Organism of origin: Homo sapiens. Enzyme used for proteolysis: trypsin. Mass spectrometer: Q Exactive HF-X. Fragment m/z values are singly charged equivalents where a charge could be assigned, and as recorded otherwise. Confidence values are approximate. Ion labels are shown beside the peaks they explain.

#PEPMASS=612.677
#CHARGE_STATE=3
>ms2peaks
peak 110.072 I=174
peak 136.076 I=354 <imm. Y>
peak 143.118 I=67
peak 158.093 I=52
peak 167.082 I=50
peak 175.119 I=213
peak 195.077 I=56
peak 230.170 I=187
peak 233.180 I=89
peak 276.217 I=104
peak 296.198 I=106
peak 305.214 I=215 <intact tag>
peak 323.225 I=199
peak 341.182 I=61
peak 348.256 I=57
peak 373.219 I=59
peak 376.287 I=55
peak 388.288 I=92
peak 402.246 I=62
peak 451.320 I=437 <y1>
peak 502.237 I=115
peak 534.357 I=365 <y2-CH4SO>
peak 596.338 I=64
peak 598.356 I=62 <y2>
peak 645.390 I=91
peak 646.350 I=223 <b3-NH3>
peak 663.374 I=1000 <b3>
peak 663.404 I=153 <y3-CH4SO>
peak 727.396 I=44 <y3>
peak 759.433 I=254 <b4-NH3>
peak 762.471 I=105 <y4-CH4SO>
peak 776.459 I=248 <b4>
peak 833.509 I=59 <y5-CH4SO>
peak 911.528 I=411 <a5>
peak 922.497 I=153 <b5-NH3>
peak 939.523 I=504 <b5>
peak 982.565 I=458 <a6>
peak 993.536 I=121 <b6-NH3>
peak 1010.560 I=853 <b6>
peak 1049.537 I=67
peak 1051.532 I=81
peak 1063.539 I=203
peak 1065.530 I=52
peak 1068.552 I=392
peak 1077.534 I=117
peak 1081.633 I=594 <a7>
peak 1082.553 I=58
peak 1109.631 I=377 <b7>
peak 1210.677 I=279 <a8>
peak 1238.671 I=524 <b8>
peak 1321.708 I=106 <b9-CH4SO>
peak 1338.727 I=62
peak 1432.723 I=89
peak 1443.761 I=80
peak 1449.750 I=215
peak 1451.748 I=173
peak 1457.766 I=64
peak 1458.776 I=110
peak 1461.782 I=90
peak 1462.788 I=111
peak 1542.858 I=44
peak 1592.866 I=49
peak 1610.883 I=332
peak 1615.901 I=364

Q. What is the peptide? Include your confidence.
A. [+304.2071]-RSDLYAVEM[+15.9949]K[+304.2071] (confidence 0.99)